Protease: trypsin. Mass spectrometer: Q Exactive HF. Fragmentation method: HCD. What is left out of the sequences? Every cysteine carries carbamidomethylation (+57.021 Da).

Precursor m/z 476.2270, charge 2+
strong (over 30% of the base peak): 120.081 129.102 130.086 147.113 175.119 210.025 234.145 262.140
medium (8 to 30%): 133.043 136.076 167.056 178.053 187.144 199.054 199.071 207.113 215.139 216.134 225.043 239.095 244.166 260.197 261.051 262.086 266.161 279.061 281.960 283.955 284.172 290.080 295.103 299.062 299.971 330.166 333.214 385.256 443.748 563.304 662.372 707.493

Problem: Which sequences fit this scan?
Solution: CEVTEVSK, high, 99%

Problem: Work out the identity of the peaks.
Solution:
129.102,y1-H2O+
147.113,y1+
234.145,y2+
130.086,y1-NH3+
133.043,a1+
662.372,y6+
262.086,a2+
563.304,y5+
290.080,b2+
330.166,int EVT
216.134,y2-H2O+
333.214,y3+

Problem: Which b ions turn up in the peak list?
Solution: b2.

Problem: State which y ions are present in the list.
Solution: y1, y2, y3, y5 and y6.

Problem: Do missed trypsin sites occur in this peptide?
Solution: Zero.